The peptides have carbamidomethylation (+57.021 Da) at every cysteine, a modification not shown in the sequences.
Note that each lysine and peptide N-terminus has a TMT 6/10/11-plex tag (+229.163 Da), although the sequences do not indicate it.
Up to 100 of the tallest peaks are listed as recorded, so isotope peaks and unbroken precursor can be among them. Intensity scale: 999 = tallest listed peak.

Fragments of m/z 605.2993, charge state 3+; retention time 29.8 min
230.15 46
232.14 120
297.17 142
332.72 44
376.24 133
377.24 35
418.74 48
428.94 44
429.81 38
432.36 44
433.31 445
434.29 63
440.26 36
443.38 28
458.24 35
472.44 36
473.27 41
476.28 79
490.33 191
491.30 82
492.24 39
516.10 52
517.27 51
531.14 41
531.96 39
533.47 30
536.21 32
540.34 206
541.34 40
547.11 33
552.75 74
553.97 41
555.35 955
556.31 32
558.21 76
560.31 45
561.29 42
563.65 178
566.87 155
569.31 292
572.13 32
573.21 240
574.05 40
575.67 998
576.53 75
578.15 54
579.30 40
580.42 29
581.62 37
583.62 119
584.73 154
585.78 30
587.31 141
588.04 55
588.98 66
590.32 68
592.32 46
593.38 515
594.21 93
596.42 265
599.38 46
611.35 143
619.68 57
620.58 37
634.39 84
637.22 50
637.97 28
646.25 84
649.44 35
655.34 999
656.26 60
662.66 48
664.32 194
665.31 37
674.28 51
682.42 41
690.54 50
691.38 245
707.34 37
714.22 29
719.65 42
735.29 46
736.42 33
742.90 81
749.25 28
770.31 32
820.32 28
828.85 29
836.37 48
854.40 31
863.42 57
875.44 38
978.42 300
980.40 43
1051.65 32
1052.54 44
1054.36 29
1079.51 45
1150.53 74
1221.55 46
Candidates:
1. SEFNEDQAACGK	99%
Chemical formula: C70[13C]8H122N18[15N]2O27S
Share of listed intensity explained: 37%
Cleavages seen: 7 of 11
Taxon: Homo sapiens
Neutral mass: 1812.876 Da
Order not shown by the fragments: S1-N4, A9-C10
Marked peaks: 297.17 is y(3)^2+ or b(3)^2+ | 376.24 is y(1) | 377.24 is y(1) M+1 | 432.36 is y(6)^2+ | 433.31 is y(2) | 434.29 is y(2) M+1 | 540.34 is b(7)^2+ | 566.87 is b(8)-18^2+ | 575.67 is b(8)^2+ | 593.38 is y(3) or b(3) | 611.35 is y(9)^2+ or b(9)^2+ | 646.25 is y(4)-18 | 664.32 is y(4) | 665.31 is y(4) M+1 | 691.38 is b(10)^2+ | 707.34 is b(4) | 836.37 is b(5) | 863.42 is y(6) | 978.42 is y(7) | 1079.51 is b(7) | 1150.53 is b(8)

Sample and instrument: The sample analysed here came from Homo sapiens. Proteins were proteolysed with trypsin. The peptide ions were fragmented by CID; the mass spectrometer was Orbitrap Fusion Lumos. Low-resolution MS/MS; allow 0.5 m/z on fragment masses.